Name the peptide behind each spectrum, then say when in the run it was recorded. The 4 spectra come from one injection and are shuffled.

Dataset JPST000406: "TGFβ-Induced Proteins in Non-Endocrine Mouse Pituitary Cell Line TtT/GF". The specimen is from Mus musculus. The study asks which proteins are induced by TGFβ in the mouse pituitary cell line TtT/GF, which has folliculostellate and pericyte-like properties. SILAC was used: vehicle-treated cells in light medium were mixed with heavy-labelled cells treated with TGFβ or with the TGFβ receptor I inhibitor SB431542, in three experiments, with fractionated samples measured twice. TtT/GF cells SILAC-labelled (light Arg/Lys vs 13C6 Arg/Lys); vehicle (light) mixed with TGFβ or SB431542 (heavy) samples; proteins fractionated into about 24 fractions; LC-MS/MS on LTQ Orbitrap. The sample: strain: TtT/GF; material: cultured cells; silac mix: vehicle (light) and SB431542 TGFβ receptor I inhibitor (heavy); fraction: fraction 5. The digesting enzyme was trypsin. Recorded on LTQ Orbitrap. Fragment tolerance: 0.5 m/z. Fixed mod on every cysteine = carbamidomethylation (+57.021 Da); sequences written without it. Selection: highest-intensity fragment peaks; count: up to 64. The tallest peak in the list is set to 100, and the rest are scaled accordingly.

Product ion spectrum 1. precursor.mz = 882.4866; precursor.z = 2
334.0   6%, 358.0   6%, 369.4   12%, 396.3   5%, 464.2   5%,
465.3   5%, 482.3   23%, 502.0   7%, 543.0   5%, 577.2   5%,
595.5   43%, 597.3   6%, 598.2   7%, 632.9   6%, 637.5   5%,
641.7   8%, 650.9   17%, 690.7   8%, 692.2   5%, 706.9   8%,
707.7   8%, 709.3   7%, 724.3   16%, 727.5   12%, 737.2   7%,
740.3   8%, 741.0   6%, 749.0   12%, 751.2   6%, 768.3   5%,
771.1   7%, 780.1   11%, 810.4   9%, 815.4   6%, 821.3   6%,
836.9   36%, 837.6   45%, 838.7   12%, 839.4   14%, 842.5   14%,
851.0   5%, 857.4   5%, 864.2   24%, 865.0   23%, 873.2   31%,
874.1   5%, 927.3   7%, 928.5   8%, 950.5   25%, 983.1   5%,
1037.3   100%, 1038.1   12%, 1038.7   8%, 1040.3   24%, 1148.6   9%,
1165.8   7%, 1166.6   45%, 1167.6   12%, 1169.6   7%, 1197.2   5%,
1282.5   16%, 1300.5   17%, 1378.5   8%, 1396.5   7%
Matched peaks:
y3 +TSR(+6): 369.4
y4 +I: 482.3
y5 +L: 595.5
y6 +E: 724.3
y7 +L: 837.6
y8 +I: 950.5
y9 +S: 1037.3
y10 +E: 1166.6
y11 +K(+6): 1300.5
y11^2: 650.9
b6: 598.2
b7 +E: 727.5
b9 +SI: 927.3
b10 +L: 1040.3
b11 +E: 1169.6
b12 +L: 1282.5
b14^2 +IT: 749.0
y4-17: 465.3
y10-18: 1148.6
b7-18: 709.3
b13-17: 1378.5
prec-18^2: 873.2
y7+i: 838.7
y10+i: 1167.6
Hits:
#1 GFGSDK(+6)ESILELITSR(+6) | near certain
Recorded at 89.4 min

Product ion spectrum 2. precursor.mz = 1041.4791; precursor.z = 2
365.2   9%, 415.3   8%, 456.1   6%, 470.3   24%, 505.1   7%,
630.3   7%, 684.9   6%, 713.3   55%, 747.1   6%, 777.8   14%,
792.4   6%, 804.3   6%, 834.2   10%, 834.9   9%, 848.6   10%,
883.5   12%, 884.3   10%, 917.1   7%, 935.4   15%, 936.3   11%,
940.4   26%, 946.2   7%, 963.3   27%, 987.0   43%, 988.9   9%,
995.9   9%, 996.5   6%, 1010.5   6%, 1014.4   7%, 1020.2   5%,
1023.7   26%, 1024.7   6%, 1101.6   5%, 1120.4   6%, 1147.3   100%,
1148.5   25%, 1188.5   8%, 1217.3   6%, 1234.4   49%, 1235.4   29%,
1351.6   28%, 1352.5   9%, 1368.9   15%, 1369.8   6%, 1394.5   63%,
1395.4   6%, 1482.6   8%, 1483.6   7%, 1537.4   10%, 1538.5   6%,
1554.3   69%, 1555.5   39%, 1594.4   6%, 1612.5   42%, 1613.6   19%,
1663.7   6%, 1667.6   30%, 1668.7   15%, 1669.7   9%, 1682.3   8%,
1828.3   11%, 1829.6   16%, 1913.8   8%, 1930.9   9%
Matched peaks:
y4: 470.3
y6 +NE: 713.3
y8 +SY: 963.3
y10 +PS: 1147.3
y11 +S: 1234.4
y12 +C: 1394.5
y13 +C: 1554.3
y13^2: 777.8
y14 +I: 1667.6
y14^2: 834.2
y16^2 +IV: 940.4
b4: 415.3
b7 +ICC: 848.6
b8 +S: 935.4
b14: 1612.5
y3-18: 365.2
y8-17: 946.2
y11-17: 1217.3
y13-17: 1537.4
b8-18: 917.1
b9-18: 1014.4
b10-18: 1101.6
b11-18: 1188.5
b12-18: 1351.6
b8+i: 936.3
y10+i: 1148.5
y11+i: 1235.4
b12-18+i: 1352.5
y12+i: 1395.4
y13-17+i: 1538.5
y13+i: 1555.5
b14+i: 1613.6
y14+i: 1668.7
Hits:
#1 TTIVICCSPSSYNESETK(+6) | near certain
Recorded at 51.5 min

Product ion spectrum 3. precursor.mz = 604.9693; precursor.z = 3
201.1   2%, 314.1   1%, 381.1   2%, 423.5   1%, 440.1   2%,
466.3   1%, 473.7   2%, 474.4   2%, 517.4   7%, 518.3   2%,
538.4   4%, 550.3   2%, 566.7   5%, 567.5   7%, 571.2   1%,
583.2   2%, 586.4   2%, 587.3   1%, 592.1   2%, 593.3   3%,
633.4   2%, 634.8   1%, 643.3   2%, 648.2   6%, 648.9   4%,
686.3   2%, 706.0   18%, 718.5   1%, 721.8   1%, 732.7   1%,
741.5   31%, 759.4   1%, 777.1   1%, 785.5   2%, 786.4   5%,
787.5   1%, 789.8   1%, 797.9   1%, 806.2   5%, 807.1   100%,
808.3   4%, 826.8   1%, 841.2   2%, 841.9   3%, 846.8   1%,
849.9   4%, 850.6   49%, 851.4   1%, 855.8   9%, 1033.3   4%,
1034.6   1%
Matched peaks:
y3 +VTR(+6): 381.1
y9: 1033.3
y9^2: 517.4
y10^2 +V: 566.7
y12^2 +DY: 706.0
y13^2 +A: 741.5
y14^2 +M: 807.1
y14^3: 538.4
y15^2 +S: 850.6
Hits:
#1 ISMADYVSGELEHVTR(+6) | near certain
Recorded at 84.6 min

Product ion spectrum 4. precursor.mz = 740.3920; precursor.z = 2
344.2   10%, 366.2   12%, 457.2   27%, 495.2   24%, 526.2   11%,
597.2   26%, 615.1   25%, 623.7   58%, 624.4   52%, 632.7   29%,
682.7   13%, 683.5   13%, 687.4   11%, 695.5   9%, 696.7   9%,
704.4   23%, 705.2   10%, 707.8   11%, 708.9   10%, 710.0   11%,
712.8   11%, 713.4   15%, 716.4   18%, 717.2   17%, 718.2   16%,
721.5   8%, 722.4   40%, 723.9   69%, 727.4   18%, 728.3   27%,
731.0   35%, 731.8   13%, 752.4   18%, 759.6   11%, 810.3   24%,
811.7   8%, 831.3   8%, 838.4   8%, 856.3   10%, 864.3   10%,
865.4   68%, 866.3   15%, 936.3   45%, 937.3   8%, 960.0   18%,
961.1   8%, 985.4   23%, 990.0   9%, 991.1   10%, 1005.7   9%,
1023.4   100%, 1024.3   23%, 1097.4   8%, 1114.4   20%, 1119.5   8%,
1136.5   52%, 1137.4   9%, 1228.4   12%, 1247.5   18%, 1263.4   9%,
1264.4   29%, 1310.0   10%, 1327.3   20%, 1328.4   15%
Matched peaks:
y3 +NVK(+6): 366.2
y4 +E: 495.2
y5 +E: 624.4
y6 +Q: 752.4
y7 +L: 865.4
y8 +A: 936.3
y9 +S: 1023.4
y10 +L: 1136.5
y11 +Q: 1264.4
y11^2: 632.7
y12^2 +Q: 696.7
b3 +SQQ: 344.2
b4 +L: 457.2
b6 +SA: 615.1
b7 +L: 728.3
b8 +Q: 856.3
b9 +E: 985.4
b10 +E: 1114.4
b11 +N: 1228.4
y10-17: 1119.5
b5-18: 526.2
b6-18: 597.2
b8-18: 838.4
b10-17: 1097.4
prec-18^2: 731.0
y7+i: 866.3
y8+i: 937.3
y9+i: 1024.3
y10+i: 1137.4
Hits:
#1 SQQLSALQEENVK(+6) | near certain
Recorded at 33.9 min